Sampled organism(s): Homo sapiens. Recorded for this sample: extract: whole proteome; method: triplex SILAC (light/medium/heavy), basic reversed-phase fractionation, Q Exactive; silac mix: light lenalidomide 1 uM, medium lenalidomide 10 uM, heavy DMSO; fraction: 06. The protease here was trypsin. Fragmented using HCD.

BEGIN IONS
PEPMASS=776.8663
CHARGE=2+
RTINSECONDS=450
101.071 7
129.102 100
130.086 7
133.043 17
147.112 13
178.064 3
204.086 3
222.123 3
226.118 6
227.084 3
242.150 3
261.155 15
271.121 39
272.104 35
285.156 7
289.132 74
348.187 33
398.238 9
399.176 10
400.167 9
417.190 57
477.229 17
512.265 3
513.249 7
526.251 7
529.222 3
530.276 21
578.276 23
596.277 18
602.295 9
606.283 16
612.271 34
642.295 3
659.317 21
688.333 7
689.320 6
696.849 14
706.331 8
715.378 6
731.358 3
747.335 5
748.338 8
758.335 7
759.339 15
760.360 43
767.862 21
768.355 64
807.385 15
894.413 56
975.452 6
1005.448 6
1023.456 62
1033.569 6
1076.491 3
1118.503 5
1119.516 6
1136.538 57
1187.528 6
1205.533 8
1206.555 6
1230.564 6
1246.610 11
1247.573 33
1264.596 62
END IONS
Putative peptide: C[Carbamidomethyl]KQLESTQTESNK (confidence 99%)
Modified residues: carbamidomethylation on C1
Calculated mass: 1551.7199 Da
Explained intensity: 79%
Bonds covered: 12 of 12
Protein: Kinesin-1 heavy chain (KIF5B, P33176)
Position in protein: 608-620
Taxon: Homo sapiens
Peaks accounted for: 101.071 -> imm Q, 129.102 -> y1-H2O, 130.086 -> y1-NH3, 133.043 -> a1, 147.112 -> y1, 242.150 -> int QL, 261.155 -> y2, 271.121 -> b2-H2O, 272.104 -> b2-NH3, 289.132 -> b2, 348.187 -> y3, 399.176 -> b3-H2O, 400.167 -> b3-NH3, 417.190 -> b3, 477.229 -> y4, 512.265 -> b4-H2O, 513.249 -> b4-NH3, 530.276 -> b4, 578.276 -> y5, 642.295 -> b5-NH3, 659.317 -> b5, 696.849 -> y12 2+, 706.331 -> y6, 767.862 -> precursor-H2O 2+, 768.355 -> precursor-NH3 2+, 807.385 -> y7, 894.413 -> y8, 975.452 -> b8, 1005.448 -> y9-H2O, 1023.456 -> y9, 1076.491 -> b9, 1119.516 -> y10-NH3, 1136.538 -> y10, 1187.528 -> b10-H2O, 1205.533 -> b10, 1247.573 -> y11-NH3, 1264.596 -> y11